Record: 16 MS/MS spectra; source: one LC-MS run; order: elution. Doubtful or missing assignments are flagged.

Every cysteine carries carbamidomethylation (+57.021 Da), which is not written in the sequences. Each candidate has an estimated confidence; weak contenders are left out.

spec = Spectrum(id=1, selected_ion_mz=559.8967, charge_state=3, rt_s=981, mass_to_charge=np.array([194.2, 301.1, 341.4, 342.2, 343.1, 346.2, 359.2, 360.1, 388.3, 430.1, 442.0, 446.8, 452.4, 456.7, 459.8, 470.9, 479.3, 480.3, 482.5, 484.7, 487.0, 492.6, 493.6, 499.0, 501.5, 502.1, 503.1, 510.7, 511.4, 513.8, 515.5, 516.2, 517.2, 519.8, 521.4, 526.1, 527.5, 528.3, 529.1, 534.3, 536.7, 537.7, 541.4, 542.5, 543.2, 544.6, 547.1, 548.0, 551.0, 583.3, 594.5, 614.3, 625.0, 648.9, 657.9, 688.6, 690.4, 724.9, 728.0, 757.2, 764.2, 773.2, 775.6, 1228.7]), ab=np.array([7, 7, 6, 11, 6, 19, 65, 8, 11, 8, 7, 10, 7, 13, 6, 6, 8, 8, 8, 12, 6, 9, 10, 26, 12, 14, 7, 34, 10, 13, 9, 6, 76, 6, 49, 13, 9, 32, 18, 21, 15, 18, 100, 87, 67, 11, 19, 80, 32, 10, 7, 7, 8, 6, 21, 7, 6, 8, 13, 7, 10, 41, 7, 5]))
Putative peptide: no confident match

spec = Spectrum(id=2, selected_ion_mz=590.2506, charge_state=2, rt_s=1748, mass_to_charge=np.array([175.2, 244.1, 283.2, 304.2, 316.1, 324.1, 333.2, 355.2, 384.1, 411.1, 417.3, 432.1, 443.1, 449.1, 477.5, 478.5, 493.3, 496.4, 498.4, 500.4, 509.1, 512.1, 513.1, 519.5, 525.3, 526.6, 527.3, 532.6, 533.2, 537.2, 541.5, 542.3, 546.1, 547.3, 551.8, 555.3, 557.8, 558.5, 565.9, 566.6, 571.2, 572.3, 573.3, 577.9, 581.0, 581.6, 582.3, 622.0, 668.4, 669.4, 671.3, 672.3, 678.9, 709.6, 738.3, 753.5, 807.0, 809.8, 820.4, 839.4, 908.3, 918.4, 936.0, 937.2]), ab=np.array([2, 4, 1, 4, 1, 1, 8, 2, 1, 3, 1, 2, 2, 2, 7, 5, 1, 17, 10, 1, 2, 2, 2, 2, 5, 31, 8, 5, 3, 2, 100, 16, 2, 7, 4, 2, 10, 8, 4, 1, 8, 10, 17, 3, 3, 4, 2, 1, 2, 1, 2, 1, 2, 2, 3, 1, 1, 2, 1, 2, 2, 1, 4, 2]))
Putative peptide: (pyro)-QDS(ph)DLGKEPK (confidence 30%) / something unlisted (confidence 70%)
Peaks accounted for: y2 = 244.1 | y5 = 557.8 | y6 = 671.3 | b4 = 509.1 | b4-H3PO4 = 411.1 | b6-H3PO4 = 581.0 | p-H3PO4++ = 541.5 | y6 iso1 = 672.3

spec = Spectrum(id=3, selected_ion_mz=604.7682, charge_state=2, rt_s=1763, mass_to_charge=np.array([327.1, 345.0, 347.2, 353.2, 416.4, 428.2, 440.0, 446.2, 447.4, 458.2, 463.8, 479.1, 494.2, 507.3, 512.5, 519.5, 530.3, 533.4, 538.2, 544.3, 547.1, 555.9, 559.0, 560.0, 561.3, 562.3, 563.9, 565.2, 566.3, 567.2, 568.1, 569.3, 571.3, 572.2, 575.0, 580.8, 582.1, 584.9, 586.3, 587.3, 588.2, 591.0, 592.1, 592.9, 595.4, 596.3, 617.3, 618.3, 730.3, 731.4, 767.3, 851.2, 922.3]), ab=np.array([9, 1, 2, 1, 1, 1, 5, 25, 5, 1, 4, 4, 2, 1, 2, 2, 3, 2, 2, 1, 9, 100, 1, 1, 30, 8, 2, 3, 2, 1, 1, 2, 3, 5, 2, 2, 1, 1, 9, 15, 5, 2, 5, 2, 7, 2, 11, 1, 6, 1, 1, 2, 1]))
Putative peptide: DS(ph)PVLSNSGPR (confidence 75%) / something unlisted (confidence 25%)
Peaks accounted for: y5 = 530.3 | y6 = 617.3 | y7 = 730.3 | y9++ = 463.8 | y10++ = 547.1 | b4 = 479.1 | b5 = 592.1 | b5-H3PO4 = 494.2 | p-H3PO4++ = 555.9 | b5 iso1 = 592.9 | y6 iso1 = 618.3 | y7 iso1 = 731.4

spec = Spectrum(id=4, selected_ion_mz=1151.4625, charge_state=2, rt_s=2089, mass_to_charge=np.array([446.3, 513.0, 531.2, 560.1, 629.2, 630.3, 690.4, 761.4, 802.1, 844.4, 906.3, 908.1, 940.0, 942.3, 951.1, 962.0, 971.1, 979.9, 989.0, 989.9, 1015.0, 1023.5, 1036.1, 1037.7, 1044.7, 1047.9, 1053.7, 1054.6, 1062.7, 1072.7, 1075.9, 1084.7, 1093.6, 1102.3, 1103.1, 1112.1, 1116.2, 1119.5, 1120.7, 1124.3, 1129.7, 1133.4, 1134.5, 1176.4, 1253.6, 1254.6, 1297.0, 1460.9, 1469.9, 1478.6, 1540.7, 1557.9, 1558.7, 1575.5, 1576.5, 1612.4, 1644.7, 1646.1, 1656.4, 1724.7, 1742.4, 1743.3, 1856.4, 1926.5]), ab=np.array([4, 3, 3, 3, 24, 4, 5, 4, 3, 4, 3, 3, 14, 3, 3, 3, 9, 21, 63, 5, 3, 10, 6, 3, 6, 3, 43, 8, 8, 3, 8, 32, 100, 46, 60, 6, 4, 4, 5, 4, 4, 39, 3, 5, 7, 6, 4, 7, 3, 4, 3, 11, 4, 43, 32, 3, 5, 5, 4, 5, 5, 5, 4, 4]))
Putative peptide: ASS(ph)PHS(ph)PPGAGSSCTAMISSPR (confidence 85%) / something unlisted (confidence 15%)
Peaks accounted for: y4 = 446.3 | y6 = 690.4 | y7 = 761.4 | y12 = 1253.6 | y15 = 1478.6 | y16 = 1575.5 | y19++ = 989.0 | y20++ = 1072.7 | y21++ = 1116.2 | b5 = 560.1 | b16 = 1612.4 | y8-H2O = 844.4 | y16-H2O = 1557.9 | y17-H3PO4 = 1644.7 | y17-H2O = 1724.7 | y19-H3PO4++ = 940.0 | y19-H2O++ = 979.9 | y20-H3PO4++ = 1023.5 | b6-H3PO4 = 629.2 | p-H3PO4++ = 1102.3 | b6-H3PO4 iso1 = 630.3 | y12 iso1 = 1254.6 | y16 iso1 = 1576.5

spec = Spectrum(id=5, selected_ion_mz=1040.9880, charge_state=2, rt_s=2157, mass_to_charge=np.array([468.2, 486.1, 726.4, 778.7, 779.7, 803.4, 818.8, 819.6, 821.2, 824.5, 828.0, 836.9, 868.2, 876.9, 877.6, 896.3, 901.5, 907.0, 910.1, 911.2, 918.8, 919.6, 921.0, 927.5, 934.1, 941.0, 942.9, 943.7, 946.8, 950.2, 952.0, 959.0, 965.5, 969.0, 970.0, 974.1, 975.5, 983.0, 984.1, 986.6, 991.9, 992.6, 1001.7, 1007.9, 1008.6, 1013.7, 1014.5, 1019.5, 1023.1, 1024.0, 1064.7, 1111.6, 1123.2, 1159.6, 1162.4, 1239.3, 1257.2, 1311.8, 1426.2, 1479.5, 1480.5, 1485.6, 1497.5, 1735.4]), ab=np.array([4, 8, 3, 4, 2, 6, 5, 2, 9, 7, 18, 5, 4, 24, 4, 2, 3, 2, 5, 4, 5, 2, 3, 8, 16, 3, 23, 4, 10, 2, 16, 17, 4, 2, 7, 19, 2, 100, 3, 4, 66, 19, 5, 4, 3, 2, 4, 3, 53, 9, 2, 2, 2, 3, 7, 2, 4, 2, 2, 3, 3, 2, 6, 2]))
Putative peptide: GIGTPPNTT(ph)PIKNGS(ph)PEIK (confidence 45%) / GIGT(ph)PPNTTPIKNGS(ph)PEIK (confidence 35%) / GIGTPPNT(ph)TPIKNGS(ph)PEIK (confidence 20%)
Peaks accounted for (top candidate): y4 = 486.1 | y8 = 952.0 | y10 = 1162.4 | y15++ = 876.9 | y16++ = 927.5 | y4-H2O = 468.2 | y7-H3PO4 = 726.4 | y15-H3PO4++ = 828.0 | y17-H3PO4++ = 907.0 | y17-H2O++ = 946.8 | b9-H3PO4 = 821.2 | b12-H3PO4 = 1159.6 | b12-H2O = 1239.3 | b15-H3PO4 = 1497.5 | b18-H2O++ = 959.0 | p-H3PO4++ = 991.9

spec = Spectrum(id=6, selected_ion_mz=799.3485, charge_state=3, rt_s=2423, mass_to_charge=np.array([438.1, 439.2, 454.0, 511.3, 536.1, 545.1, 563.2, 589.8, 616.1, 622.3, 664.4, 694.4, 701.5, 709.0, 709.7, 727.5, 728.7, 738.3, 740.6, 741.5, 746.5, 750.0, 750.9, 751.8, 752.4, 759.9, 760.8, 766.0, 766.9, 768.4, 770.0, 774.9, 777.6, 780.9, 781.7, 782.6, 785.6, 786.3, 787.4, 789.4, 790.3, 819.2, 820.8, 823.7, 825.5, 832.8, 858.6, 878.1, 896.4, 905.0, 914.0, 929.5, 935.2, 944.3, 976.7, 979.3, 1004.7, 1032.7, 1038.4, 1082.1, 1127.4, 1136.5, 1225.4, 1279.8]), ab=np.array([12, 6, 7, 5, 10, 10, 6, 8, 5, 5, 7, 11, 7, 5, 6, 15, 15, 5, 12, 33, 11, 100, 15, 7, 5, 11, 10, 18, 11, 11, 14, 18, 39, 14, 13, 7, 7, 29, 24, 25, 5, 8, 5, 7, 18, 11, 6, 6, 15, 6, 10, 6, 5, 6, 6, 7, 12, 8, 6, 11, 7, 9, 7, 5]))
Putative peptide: MNSPSQSSPGMNPGQASSVLS(ph)PR (confidence 95%)
Peaks accounted for: y6 = 738.3 | y7 = 825.5 | y8 = 896.4 | y11++ = 589.8 | y15++ = 789.4 | y16++ = 832.8 | y20++ = 1032.7 | b8 = 819.2 | b16++ = 786.3 | y7-H3PO4 = 727.5 | y19-H3PO4++ = 935.2 | b16-H2O++ = 777.6 | b19-H2O++ = 914.0 | y15-H3PO4++ or y14++ = 740.6

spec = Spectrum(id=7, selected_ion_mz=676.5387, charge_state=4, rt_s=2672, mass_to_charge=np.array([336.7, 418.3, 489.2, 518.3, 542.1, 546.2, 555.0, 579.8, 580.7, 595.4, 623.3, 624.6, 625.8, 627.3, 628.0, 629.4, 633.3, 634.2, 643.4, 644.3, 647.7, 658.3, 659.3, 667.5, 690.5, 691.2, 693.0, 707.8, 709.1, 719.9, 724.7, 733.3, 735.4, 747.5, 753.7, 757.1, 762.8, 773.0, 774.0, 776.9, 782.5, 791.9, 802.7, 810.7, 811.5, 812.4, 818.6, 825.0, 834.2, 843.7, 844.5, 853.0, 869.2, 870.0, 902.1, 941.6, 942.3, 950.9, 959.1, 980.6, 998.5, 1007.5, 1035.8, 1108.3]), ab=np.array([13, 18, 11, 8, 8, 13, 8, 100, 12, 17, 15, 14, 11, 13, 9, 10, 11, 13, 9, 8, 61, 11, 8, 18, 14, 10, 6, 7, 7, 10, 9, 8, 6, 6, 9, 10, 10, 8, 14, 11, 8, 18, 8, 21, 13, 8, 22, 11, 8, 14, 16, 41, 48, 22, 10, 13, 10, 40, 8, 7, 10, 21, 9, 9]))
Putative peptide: GPPDFS(ph)SDEEREPT(ph)PVLGSGASVGR (confidence 35%) / GPPDFS(ph)S(ph)DEEREPTPVLGSGASVGR (confidence 30%) / GPPDFSS(ph)DEEREPT(ph)PVLGSGASVGR (confidence 20%)
Peaks accounted for (top candidate): y4 = 418.3 | y5 = 489.2 | y6 = 546.2 | y7 = 633.3 | y8 = 690.5 | b14++ = 853.0 | b16++ = 950.9 | b17++ = 1007.5 | b20++ = 1108.3 | y15-H3PO4++ = 733.3

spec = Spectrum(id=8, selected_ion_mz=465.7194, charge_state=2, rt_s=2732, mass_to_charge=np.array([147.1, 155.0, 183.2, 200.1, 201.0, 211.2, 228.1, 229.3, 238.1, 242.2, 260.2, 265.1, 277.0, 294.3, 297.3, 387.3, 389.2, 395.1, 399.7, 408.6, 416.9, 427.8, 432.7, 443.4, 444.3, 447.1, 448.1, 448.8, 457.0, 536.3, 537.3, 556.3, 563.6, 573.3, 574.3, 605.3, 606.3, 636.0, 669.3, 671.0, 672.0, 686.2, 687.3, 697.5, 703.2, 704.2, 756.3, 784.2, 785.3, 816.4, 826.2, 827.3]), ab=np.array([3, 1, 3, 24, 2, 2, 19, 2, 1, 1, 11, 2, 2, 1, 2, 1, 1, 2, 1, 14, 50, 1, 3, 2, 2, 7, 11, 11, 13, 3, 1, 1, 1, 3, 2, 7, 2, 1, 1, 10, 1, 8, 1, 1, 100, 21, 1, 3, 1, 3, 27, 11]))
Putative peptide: NLS(ph)FEIK (confidence 95%)
Peaks accounted for: y1 = 147.1 | y2 = 260.2 | y4 = 536.3 | y5 = 703.2 | y6 = 816.4 | y6++ = 408.6 | b2 = 228.1 | b3 = 395.1 | b6 = 784.2 | y5-H3PO4 = 605.3 | b4-H3PO4 = 444.3 | b5-H3PO4 = 573.3 | a2 = 200.1 | p-H3PO4++ = 416.9 | p-H2O++ = 457.0 | y4 iso1 = 537.3 | y5-H3PO4 iso1 = 606.3 | y5 iso1 = 704.2 | b6 iso1 = 785.3

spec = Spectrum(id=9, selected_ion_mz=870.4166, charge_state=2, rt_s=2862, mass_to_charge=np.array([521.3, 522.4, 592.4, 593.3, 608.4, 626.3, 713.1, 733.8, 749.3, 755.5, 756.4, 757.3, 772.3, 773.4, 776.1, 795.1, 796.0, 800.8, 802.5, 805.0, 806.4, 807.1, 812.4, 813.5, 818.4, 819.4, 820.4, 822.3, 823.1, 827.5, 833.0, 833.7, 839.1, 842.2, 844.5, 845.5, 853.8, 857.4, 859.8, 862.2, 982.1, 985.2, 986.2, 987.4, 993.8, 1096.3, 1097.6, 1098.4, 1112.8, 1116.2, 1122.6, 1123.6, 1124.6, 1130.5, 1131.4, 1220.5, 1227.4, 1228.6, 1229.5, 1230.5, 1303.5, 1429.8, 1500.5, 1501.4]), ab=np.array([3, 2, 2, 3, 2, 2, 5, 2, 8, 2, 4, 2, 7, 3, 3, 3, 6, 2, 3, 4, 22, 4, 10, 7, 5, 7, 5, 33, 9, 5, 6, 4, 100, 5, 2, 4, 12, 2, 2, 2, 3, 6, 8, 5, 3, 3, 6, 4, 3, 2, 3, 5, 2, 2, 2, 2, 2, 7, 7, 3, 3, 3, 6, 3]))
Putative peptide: IQASLLES(ph)PEATSWK (confidence 85%) / something unlisted (confidence 15%)
Peaks accounted for: y4 = 521.3 | y5 = 592.4 | y7 = 818.4 | b6 = 626.3 | b7 = 755.5 | b6-H2O = 608.4 | b10-H2O = 1130.5 | b10-NH3 = 1131.4

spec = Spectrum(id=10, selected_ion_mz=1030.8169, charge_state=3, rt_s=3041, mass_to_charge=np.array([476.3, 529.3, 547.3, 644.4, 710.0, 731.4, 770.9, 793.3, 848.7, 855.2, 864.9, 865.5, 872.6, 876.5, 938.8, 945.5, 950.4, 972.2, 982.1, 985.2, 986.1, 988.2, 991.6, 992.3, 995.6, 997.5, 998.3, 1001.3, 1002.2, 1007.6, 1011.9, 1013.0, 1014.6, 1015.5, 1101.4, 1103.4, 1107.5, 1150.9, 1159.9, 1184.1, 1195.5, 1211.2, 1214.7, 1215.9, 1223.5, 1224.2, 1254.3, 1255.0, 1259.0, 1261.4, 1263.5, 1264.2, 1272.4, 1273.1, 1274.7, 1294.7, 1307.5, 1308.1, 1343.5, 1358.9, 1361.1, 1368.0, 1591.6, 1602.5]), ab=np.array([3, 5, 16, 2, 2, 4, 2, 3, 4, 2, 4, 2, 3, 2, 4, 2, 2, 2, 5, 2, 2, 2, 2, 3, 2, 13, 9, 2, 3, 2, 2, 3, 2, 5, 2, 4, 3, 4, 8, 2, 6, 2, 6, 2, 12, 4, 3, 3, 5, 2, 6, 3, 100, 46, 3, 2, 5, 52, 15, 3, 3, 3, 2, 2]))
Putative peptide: AGEFAAPGALELSAATASASQAKLS(ph)PSSS(ph)PR (confidence 40%) / AGEFAAPGALELSAATASASQAKLS(ph)PSS(ph)SPR (confidence 5%) / AGEFAAPGALELSAATASASQAKLS(ph)PS(ph)SSPR (confidence 5%) / AGEFAAPGALELSAATAS(ph)ASQAKLSPSSS(ph)PR (confidence 5%) / something unlisted (confidence 45%)
Peaks accounted for (top candidate): y21++ = 1103.4 | y23++ = 1195.5 | y25++ = 1272.4 | y26++ = 1308.1 | y27++ = 1343.5 | b5 = 476.3 | b6 = 547.3 | b7 = 644.4 | b11 = 1014.6 | b13 = 1214.7 | b24++ = 1107.5 | y26-H3PO4++ = 1259.0 | y27-H3PO4++ = 1294.7 | b6-H2O = 529.3 | b11-NH3 = 997.5 | b29-H3PO4++ = 1361.1

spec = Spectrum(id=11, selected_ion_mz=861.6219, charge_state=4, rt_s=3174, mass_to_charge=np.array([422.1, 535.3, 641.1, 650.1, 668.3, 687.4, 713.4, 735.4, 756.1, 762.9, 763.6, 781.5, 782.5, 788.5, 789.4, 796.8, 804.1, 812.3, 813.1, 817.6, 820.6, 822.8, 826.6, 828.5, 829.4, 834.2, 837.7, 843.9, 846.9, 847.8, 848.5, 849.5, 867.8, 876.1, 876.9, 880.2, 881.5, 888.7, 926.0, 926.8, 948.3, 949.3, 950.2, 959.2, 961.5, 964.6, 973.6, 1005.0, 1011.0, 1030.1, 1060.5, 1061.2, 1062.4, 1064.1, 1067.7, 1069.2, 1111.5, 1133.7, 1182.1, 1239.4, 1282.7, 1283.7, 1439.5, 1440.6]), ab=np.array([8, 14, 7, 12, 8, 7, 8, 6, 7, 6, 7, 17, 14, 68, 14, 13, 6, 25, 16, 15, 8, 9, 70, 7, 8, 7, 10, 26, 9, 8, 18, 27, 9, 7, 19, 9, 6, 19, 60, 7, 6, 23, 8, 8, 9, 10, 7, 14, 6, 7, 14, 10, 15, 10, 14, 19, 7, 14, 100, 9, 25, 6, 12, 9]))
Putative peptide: ENPVLDIVSNPEQSAVEQGDS(ph)NSS(ph)FNEHLK (confidence 35%) / ENPVLDIVSNPEQSAVEQGDSNS(ph)S(ph)FNEHLK (confidence 30%) / ENPVLDIVSNPEQSAVEQGDS(ph)NS(ph)SFNEHLK (confidence 25%)
Peaks accounted for (top candidate): y15++ = 926.0 | y16++ = 961.5 | y17++ = 1005.0 | y18++ = 1069.2 | y19++ = 1133.7 | y20++ = 1182.1 | y21++ = 1239.4 | y21+++ = 826.6 | y22++ = 1282.7 | y23+++ = 888.7 | y25+++ = 964.6 | y28+++ = 1067.7 | b6 = 668.3 | b7 = 781.5 | b16++ = 846.9 | y13-H3PO4++ = 762.9 | b5-H2O = 535.3 | y20+++ or b15-H2O++ = 788.5

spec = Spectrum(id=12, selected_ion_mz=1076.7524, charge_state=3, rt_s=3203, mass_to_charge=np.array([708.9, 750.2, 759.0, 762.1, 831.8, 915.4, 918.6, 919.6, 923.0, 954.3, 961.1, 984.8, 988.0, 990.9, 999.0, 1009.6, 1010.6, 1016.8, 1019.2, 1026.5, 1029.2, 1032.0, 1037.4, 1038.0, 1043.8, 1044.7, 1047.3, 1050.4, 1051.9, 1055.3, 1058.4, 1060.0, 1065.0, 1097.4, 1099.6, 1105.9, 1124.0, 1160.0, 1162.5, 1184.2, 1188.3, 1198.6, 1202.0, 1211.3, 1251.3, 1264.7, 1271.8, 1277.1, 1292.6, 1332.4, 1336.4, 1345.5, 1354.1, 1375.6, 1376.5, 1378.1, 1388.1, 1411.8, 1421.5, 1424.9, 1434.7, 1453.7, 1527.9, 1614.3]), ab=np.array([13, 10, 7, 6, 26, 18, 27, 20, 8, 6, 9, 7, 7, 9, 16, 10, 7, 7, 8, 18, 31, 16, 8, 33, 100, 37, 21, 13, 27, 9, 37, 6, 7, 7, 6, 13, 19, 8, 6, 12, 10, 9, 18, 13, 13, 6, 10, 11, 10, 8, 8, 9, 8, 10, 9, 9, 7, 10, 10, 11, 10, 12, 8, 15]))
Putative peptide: no confident match

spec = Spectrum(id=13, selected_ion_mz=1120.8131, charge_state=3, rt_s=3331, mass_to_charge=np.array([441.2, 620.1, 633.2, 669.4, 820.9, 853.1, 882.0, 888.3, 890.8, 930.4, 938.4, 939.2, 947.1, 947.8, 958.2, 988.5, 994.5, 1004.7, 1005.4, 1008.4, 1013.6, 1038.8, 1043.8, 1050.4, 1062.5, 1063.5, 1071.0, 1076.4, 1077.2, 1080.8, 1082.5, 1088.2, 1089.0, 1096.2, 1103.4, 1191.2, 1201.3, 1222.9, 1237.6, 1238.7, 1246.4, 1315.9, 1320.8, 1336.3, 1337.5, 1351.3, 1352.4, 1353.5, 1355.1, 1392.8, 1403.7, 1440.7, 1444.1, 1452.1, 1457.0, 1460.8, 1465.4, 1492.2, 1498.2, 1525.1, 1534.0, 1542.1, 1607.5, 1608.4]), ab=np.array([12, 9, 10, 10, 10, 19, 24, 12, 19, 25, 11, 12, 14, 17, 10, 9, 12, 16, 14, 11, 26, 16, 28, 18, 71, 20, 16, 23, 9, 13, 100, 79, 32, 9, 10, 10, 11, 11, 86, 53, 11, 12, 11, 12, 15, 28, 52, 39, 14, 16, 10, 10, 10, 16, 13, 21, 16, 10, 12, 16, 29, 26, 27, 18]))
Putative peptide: LHS(ph)LSISS(ph)DTTADSFSSLNPEEQEALYMK (confidence 10%) / LHSLS(ph)ISS(ph)DTTADSFSSLNPEEQEALYMK (confidence 10%) / LHS(ph)LSIS(ph)SDTTADSFSSLNPEEQEALYMK (confidence 5%) / LHSLS(ph)IS(ph)SDTTADSFSSLNPEEQEALYMK (confidence 5%) / something unlisted (confidence 70%)
Peaks accounted for (top candidate): y7 = 882.0 | y10 = 1237.6 | y11 = 1351.3 | y17++ = 994.5 | y19++ = 1080.8 | b10 = 1201.3 | b18++ = 1005.4 | b19++ = 1062.5 | b25++ = 1403.7 | b26++ = 1460.8 | b27++ = 1542.1 | b28++ = 1607.5 | y22-H3PO4++ = 1222.9 | b6-H3PO4 = 633.2 | p-H3PO4+++ = 1088.2 | y10 iso1 = 1238.7

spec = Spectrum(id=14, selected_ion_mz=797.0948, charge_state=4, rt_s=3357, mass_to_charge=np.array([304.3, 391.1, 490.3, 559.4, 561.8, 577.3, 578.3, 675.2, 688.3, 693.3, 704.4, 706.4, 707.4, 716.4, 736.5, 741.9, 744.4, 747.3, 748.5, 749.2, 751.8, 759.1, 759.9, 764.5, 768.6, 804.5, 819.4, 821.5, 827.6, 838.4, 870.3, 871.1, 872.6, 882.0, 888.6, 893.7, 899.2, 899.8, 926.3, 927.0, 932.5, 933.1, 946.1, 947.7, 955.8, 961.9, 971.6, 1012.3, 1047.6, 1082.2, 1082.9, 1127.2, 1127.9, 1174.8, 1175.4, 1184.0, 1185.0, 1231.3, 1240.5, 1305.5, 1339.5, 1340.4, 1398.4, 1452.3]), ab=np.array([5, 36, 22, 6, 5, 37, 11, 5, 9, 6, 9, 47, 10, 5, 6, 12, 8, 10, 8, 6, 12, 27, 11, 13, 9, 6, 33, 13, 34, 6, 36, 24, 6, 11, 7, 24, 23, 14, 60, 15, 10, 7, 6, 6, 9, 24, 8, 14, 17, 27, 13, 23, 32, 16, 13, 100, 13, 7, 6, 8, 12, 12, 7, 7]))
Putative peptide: ASS(ph)DLS(ph)IASSEEDKLSQNACILESVSER (confidence 15%) / AS(ph)SDLS(ph)IASSEEDKLSQNACILESVSER (confidence 15%) / AS(ph)S(ph)DLSIASSEEDKLSQNACILESVSER (confidence 10%) / ASS(ph)DLSIAS(ph)SEEDKLSQNACILESVSER (confidence 5%) / something unlisted (confidence 55%)
Peaks accounted for (top candidate): y2 = 304.3 | y3 = 391.1 | y4 = 490.3 | y5 = 577.3 | y6 = 706.4 | y7 = 819.4 | y8 = 932.5 | b13 = 1452.3 | b18++ = 1012.3 | b19++ = 1047.6 | b20++ = 1127.9 | b21++ = 1184.0 | b22++ = 1240.5 | b25++ = 1398.4 | y5-H2O = 559.4 | y6-H2O = 688.3 | b14-H3PO4++ = 741.9 | b15-H2O++ = 838.4 | b16-H2O++ = 882.0 | b17-H2O++ = 946.1 | b24-H2O++ = 1339.5 | a6 = 693.3 | b21-NH3++ or b21-H2O++ = 1175.4 | y5 iso1 = 578.3 | y6 iso1 = 707.4

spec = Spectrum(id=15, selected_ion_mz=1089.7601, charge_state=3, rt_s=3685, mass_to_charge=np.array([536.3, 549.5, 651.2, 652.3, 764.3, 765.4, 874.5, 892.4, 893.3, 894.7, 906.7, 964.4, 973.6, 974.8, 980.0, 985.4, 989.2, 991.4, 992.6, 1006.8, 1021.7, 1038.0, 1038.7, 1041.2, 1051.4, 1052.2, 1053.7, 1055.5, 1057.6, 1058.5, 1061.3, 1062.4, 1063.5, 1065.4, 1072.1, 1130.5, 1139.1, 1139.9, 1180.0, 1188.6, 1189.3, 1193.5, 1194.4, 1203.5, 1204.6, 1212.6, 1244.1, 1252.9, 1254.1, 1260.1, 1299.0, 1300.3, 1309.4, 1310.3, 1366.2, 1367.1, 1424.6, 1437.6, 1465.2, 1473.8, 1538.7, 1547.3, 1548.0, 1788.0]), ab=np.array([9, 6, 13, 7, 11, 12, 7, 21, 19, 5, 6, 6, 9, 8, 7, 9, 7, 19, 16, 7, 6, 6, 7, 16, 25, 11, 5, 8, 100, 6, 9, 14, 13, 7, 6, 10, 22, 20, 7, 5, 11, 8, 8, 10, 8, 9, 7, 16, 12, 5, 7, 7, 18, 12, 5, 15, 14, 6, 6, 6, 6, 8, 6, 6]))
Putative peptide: SECSQASCTES(ph)KS(ph)EVDEMAVQLDDVFR (confidence 15%) / S(ph)ECS(ph)QASCTESKSEVDEMAVQLDDVFR (confidence 10%) / SECS(ph)QAS(ph)CTESKSEVDEMAVQLDDVFR (confidence 10%) / S(ph)ECSQAS(ph)CTESKSEVDEMAVQLDDVFR (confidence 10%) / something unlisted (confidence 55%)
Peaks accounted for (top candidate): y4 = 536.3 | y5 = 651.2 | y6 = 764.3 | y7 = 892.4 | y8 = 991.4 | y9 = 1062.4 | y10 = 1193.5 | y12 = 1437.6 | b16++ = 973.6 | b17++ = 1038.0 | b19++ = 1139.1 | b20++ = 1188.6 | b21++ = 1252.9 | b22++ = 1309.4 | b26++ = 1547.3 | y17-H2O++ = 1055.5 | b15-H2O++ = 906.7 | b21-H3PO4++ = 1203.5 | b22-H3PO4++ = 1260.1 | b25-H3PO4++ = 1424.6 | y19-H3PO4++ or b19-NH3++ = 1130.5 | y5 iso1 = 652.3

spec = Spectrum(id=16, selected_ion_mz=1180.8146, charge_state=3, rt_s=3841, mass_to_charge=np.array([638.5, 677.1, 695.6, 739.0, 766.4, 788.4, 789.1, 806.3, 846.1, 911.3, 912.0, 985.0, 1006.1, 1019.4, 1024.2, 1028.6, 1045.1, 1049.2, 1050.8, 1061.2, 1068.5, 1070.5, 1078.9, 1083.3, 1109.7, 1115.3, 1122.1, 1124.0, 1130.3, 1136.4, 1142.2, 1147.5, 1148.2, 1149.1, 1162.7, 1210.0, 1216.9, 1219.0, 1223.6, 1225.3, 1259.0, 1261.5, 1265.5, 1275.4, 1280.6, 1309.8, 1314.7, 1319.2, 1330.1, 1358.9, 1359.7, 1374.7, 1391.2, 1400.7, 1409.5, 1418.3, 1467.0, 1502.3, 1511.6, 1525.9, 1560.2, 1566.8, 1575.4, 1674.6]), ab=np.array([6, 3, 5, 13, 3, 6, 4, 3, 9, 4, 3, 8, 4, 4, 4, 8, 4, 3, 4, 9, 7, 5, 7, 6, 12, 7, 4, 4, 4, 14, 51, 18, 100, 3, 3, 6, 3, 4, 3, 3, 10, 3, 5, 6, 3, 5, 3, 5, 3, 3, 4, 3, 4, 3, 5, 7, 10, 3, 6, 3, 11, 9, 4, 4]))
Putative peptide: YEEGESEAES(ph)ITS(ph)FMDVSNPFHQLYDTVR (confidence 70%) / YEEGESEAESIT(ph)S(ph)FMDVSNPFHQLYDTVR (confidence 15%) / YEEGESEAES(ph)IT(ph)SFMDVSNPFHQLYDTVR (confidence 10%)
Peaks accounted for (top candidate): y6 = 766.4 | y12++ = 739.0 | y14++ = 846.1 | y16++ = 985.0 | y17++ = 1068.5 | y20++ = 1259.0 | y24++ = 1467.0 | y26++ = 1560.2 | y20-H3PO4++ = 1210.0 | y23-H3PO4++ = 1374.7 | y24-H3PO4++ = 1418.3 | b7-H2O = 806.3 | p-H3PO4+++ = 1148.2

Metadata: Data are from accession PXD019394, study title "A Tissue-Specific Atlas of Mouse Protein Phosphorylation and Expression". The sample was taken from Mus musculus. Part of a tissue atlas of mouse protein expression and phosphorylation across nine tissues. These runs hold brain protein expression profiled by GeLC-MS, with 12 gel slices, and testis phosphoproteome profiled by SCX fractionation and IMAC enrichment, with 12 fractions each injected twice. The sample: run type: fraction series; material: testis; extract: phosphopeptides, SCX-IMAC enrichment; fraction: 4. Proteolysis: trypsin. Run on LTQ Orbitrap, fragmented with CID. Fragment tolerance: 0.5 m/z.